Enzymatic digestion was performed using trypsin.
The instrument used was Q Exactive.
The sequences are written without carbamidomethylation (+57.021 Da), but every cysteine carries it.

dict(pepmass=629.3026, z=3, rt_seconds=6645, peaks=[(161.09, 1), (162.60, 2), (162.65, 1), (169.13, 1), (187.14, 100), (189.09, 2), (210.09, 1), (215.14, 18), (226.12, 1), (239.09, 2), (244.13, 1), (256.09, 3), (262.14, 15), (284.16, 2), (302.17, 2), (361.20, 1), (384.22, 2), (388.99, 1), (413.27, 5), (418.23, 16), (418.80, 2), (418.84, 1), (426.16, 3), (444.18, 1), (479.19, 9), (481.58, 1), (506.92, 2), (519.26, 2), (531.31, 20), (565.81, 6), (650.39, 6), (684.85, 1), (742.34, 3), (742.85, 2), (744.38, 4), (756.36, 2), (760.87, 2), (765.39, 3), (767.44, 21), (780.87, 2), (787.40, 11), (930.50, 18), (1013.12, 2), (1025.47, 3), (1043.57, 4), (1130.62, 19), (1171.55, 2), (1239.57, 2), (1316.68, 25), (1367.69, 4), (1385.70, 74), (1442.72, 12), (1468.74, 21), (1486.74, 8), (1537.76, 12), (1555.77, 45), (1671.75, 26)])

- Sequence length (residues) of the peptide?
  Residues: 17.

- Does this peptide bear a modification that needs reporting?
  Yes, it carries phosphorylation on S5.

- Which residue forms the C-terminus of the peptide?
  Lysine, K.

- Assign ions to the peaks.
  161.09 = int(ST-CO), 187.14 = a2, 189.09 = int(ST), 215.14 = b2, 244.13 = y2-H2O, 262.14 = y2, 284.16 = b3-H2O, 302.17 = b3, 361.20 = y3, 384.22 = y7(2+), 418.23 = y4, 531.31 = y5, 565.81 = y10(2+), 742.34 = y13(2+), 767.44 = y7, 787.40 = y15-H3PO4(2+), 930.50 = y8, 1043.57 = y9, 1130.62 = y10, 1316.68 = y12, 1385.70 = y13-H3PO4, 1486.74 = y14-H3PO4, 1671.75 = y15

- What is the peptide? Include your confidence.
  TLSTS(ph)GESLYHVLGVDK
Certainty: 85%
Other possibilities: TLST(ph)SGESLYHVLGVDK (confidence 10%)
These differ only in where the modification sits.